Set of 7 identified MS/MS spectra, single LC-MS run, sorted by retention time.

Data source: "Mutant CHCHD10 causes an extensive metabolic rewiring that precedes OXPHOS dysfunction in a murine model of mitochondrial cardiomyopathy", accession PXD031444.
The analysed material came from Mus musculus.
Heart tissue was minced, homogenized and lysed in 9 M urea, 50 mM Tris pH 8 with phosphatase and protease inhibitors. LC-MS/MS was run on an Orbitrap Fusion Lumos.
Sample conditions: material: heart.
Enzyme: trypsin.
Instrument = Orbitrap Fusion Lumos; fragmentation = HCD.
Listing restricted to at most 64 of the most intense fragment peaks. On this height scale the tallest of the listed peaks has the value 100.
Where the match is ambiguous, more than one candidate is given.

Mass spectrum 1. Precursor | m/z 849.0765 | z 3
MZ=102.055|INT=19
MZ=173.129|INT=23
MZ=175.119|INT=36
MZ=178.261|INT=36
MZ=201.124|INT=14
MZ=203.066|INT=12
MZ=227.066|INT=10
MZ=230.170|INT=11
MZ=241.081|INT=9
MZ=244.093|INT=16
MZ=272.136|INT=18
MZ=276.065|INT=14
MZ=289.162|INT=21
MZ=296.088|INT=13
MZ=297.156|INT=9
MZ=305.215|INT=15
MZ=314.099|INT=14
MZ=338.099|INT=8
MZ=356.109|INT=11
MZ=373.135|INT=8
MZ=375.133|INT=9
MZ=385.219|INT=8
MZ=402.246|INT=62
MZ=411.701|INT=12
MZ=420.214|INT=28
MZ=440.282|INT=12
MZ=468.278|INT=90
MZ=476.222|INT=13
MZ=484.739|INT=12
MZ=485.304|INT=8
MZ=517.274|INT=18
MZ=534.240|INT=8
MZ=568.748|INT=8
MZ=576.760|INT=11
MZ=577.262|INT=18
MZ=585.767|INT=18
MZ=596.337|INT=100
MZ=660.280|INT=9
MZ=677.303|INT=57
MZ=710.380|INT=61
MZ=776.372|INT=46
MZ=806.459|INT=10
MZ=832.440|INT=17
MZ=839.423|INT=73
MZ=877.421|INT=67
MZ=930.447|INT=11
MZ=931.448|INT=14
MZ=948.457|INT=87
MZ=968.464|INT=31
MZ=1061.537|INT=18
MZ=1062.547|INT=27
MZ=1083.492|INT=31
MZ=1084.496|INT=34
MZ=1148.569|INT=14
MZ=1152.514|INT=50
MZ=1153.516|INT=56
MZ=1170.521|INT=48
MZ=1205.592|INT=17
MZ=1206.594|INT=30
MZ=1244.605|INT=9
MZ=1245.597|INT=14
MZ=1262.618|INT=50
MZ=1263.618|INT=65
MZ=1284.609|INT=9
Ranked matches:
- [+304.2071]-YQNEEDSLGGSLATVC[+57.0215]DINR | secure, 99%
Peaks accounted for: imm E = 102.055; int SL-CO = 173.129; y1 = 175.119; int SL = 201.124; int DS = 203.066; int NE = 244.093; y2-NH3 = 272.136; int C[+57.0215]D = 276.065; y2 = 289.162; cleaved tag = 305.215; int NEE = 373.135; int VC[+57.0215]D = 375.133; y3-NH3 = 385.219; y3 = 402.246; a1 = 440.282; b1 = 468.278; y4 = 517.274; b2 = 596.337; y5-NH3 = 660.280; y5 = 677.303; b3 = 710.380; y6 = 776.372; b4 = 839.423; y7 = 877.421; y8-H2O = 930.447; y8 = 948.457; b5 = 968.464; y9 = 1061.537; b6 = 1083.492; b6 M+1 = 1084.496; y10 = 1148.569; b7-H2O = 1152.514; b7-H2O M+1 = 1153.516; b7 = 1170.521; y11 = 1205.592; y12-H2O = 1244.605; y12-NH3 = 1245.597; y12 = 1262.618; y12 M+1 = 1263.618

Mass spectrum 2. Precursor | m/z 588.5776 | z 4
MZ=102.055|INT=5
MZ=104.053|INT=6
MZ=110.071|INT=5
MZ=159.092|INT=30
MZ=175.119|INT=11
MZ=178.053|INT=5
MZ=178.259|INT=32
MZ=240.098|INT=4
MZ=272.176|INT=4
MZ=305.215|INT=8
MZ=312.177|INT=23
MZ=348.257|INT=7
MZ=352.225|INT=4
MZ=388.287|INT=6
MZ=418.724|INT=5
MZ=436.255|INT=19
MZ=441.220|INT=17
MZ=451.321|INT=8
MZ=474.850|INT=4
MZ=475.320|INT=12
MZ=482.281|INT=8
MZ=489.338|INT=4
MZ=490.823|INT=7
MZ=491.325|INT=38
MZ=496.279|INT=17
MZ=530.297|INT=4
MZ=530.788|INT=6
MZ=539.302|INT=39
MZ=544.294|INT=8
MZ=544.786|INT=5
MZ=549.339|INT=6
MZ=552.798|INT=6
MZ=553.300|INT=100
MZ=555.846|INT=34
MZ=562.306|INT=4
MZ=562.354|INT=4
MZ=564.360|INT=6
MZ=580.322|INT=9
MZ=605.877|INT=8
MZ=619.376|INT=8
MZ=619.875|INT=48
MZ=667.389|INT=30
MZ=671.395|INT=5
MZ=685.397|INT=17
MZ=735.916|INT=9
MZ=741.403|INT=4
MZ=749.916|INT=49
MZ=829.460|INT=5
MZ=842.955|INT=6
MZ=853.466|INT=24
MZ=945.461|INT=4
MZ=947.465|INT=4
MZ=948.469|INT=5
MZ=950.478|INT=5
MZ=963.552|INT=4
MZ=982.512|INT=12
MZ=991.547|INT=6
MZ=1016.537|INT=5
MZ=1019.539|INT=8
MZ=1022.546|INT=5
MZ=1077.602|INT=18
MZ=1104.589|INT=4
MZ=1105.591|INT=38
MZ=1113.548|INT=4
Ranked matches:
- [+304.2071]-MIK[+304.2071]EQMEWLIEHR | secure, 99%
Peaks accounted for: imm E = 102.055; imm M = 104.053; imm H = 110.071; imm W = 159.092; y1 = 175.119; cleaved tag = 305.215; y2 = 312.177; y6-NH3²⁺ = 418.724; b1 = 436.255; y3 = 441.220; b3²⁺ = 491.325; b2 = 549.339; b4²⁺ = 555.846; int K[+304.2071]E = 562.354; b5²⁺ = 619.875; y5 = 667.389; b6²⁺ = 685.397; b7-NH3²⁺ = 741.403; b7²⁺ = 749.916; b8²⁺ = 842.955; y6 = 853.466; y7 = 982.512; y8 = 1113.548

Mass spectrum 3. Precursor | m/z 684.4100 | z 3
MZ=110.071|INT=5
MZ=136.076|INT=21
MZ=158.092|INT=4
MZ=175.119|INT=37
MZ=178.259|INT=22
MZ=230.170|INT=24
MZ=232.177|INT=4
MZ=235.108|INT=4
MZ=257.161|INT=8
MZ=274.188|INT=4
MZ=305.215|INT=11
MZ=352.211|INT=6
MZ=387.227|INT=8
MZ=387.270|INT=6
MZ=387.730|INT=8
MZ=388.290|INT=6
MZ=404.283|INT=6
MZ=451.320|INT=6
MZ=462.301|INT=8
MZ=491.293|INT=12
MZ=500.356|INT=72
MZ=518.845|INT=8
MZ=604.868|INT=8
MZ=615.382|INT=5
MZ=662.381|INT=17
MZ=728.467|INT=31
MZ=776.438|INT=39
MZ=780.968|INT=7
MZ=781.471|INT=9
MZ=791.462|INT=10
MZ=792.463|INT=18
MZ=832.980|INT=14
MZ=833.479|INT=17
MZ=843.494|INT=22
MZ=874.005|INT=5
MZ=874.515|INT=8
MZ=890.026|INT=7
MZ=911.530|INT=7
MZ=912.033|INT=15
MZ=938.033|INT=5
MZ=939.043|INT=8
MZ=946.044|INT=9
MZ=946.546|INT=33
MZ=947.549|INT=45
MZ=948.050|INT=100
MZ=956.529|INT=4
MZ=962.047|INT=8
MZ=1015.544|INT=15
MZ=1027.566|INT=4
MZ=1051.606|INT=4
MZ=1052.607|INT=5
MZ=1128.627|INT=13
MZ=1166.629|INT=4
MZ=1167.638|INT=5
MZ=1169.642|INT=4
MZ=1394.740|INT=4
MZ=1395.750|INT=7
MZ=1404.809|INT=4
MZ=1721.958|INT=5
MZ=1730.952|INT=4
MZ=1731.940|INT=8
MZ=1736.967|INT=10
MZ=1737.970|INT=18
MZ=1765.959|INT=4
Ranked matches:
- [+304.2071]-WK[+304.2071]LGDDIDLIVR | secure, 99%
Peaks accounted for: y1-NH3 = 158.092; y1 = 175.119; y2-NH3 = 257.161; y2 = 274.188; cleaved tag = 305.215; y3 = 387.270; b2²⁺ = 462.301; b1 = 491.293; y4 = 500.356; b3²⁺ = 518.845; b5²⁺ = 604.868; y5 = 615.382; b6²⁺ = 662.381; y6 = 728.467; b8²⁺ = 776.438; y11²⁺ = 780.968; y11²⁺ M+1 = 781.471; b9²⁺ = 832.980; b9²⁺ M+1 = 833.479; y7 = 843.494; y9 = 1015.544; y10 = 1128.627

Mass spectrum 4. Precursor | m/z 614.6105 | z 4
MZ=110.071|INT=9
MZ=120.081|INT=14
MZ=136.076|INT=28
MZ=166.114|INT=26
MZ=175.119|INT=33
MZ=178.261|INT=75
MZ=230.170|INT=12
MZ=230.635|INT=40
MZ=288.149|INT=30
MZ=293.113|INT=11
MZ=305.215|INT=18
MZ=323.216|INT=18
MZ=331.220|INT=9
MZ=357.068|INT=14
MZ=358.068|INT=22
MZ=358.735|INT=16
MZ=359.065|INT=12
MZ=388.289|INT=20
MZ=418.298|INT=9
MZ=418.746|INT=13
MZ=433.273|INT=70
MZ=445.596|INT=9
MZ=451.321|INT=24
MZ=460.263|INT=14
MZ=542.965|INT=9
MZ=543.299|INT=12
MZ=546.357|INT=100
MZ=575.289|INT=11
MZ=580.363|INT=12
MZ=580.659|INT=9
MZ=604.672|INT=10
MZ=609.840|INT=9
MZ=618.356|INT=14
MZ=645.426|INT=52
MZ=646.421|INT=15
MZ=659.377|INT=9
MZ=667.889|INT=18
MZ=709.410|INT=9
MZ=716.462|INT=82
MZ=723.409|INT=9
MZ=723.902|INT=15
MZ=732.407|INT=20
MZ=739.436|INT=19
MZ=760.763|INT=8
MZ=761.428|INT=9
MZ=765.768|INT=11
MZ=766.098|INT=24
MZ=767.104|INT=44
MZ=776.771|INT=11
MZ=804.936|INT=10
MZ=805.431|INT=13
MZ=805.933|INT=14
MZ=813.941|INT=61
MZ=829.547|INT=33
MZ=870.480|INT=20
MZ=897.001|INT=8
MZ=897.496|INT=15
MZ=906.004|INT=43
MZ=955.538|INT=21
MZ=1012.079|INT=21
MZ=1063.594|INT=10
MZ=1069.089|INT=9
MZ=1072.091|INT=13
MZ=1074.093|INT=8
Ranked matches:
- [+304.2071]-QLVAIYEVLK[+304.2071]DDERR | secure, 99%
Peaks accounted for: imm Y = 136.076; y2²⁺ = 166.114; y1 = 175.119; y3²⁺ = 230.635; y4²⁺ = 288.149; int YE = 293.113; cleaved tag = 305.215; y2 = 331.220; b1 = 433.273; y8³⁺ = 445.596; y3 = 460.263; y10³⁺ = 542.965; y10³⁺ M+1 = 543.299; b2 = 546.357; y4 = 575.289; y11³⁺ = 580.659; y7-NH3²⁺ = 609.840; y7²⁺ = 618.356; b3 = 645.426; y8-NH3²⁺ = 659.377; y8²⁺ = 667.889; b4 = 716.462; y9-H2O²⁺ = 723.409; y9-NH3²⁺ = 723.902; y9²⁺ = 732.407; y10-H2O²⁺ = 804.936; y10-NH3²⁺ = 805.431; y10-NH3²⁺ M+1 = 805.933; y10²⁺ = 813.941; b5 = 829.547; y11²⁺ = 870.480; y12-H2O²⁺ = 897.001; y12-NH3²⁺ = 897.496; y12²⁺ = 906.004; y13²⁺ = 955.538; y14²⁺ = 1012.079

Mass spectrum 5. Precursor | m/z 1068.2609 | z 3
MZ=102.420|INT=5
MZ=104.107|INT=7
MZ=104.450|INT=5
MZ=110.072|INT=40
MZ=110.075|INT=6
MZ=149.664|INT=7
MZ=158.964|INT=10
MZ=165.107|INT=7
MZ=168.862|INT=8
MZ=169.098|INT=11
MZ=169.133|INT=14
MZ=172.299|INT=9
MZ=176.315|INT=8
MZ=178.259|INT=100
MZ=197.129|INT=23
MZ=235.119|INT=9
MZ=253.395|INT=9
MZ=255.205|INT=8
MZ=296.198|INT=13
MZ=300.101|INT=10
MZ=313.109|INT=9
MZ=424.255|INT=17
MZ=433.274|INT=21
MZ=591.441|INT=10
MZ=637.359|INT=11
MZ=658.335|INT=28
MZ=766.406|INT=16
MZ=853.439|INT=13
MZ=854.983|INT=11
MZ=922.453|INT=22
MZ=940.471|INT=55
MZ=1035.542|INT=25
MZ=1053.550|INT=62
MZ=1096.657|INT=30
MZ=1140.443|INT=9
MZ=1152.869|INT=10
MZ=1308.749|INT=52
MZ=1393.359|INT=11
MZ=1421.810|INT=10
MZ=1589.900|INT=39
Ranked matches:
- [+304.2071]-QFGESSIPVVQHPALPDVLLIPMTGPR | probable, 90%
Peaks accounted for: imm H = 110.072; int PA = 169.098; int PV-CO = 169.133; int PV = 197.129; int HP = 235.119; int PVV = 296.198; int PVVQ = 424.255; b1 = 433.274; b3 = 637.359; y6 = 658.335; b4 = 766.406; b5 = 853.439; y16-H2O²⁺ = 854.983; b6-H2O = 922.453; b6 = 940.471; b7-H2O = 1035.542; b7 = 1053.550; y10 = 1096.657; y13 = 1421.810; y15 = 1589.900

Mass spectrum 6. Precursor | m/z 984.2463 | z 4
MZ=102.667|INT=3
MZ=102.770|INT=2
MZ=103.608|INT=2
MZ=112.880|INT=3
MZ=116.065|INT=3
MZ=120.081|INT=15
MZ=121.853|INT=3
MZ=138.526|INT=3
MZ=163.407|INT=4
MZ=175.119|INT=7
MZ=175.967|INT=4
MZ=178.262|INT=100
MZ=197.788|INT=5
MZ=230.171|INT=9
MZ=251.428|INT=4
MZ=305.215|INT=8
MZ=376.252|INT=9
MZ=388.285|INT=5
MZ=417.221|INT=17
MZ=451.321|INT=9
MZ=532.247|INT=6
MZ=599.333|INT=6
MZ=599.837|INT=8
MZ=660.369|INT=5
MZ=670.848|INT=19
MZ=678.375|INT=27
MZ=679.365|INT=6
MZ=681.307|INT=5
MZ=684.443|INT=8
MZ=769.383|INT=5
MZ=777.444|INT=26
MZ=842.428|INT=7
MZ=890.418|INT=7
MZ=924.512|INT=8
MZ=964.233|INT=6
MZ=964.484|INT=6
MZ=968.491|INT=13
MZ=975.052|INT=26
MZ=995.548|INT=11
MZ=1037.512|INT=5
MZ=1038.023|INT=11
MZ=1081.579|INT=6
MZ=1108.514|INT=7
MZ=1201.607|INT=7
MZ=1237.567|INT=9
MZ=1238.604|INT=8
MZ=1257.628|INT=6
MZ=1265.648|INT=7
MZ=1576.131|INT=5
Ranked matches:
- [+304.2071]-ATSNVFAM[+15.9949]FDQSQIQEFK[+304.2071]EAFNMIDQNR | secure, 99%
Peaks accounted for: imm F = 120.081; y1 = 175.119; cleaved tag = 305.215; b1 = 376.252; y3 = 417.221; y4 = 532.247; b4-H2O = 660.369; b4 = 678.375; b5 = 777.444; y7 = 890.418; b6 = 924.512; y13-H2O²⁺ = 964.484; b7 = 995.548; y14²⁺ = 1037.512; y9 = 1108.514; y17²⁺ = 1201.607; y10 = 1237.567; y18²⁺ = 1265.648

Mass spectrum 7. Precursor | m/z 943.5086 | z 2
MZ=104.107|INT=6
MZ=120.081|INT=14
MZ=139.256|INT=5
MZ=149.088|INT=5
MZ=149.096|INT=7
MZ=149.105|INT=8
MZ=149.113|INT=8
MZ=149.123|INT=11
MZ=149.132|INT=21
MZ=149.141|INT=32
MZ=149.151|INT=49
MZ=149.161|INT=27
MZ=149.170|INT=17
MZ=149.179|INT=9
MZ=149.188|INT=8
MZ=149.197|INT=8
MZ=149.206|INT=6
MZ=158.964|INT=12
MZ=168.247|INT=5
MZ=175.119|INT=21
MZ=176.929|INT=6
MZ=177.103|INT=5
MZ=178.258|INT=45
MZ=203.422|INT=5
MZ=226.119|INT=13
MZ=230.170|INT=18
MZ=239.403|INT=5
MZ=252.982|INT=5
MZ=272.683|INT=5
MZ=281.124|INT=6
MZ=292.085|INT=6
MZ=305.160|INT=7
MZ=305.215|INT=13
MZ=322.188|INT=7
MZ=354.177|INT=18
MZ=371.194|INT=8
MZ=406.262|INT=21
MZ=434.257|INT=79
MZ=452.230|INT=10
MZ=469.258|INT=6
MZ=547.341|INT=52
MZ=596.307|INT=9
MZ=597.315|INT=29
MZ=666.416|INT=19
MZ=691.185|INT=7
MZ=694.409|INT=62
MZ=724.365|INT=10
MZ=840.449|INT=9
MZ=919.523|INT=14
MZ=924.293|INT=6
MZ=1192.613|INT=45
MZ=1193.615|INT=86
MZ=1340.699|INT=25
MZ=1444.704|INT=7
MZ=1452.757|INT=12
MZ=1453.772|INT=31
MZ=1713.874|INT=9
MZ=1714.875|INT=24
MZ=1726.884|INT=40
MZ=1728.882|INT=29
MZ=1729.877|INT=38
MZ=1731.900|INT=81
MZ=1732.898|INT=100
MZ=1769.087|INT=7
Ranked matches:
- [+304.2071]-ELFPQQLEQFFR | secure, 99%
Peaks accounted for: imm F = 120.081; y1 = 175.119; y2-NH3 = 305.160; cleaved tag = 305.215; y2 = 322.188; int PQQ = 354.177; int QLE = 371.194; a1 = 406.262; b1 = 434.257; y3-NH3 = 452.230; y3 = 469.258; b2 = 547.341; int PQQLE = 596.307; y4 = 597.315; a3 = 666.416; b3 = 694.409; int PQQLEQ = 724.365; b5 = 919.523; y9 = 1192.613; y11 = 1452.757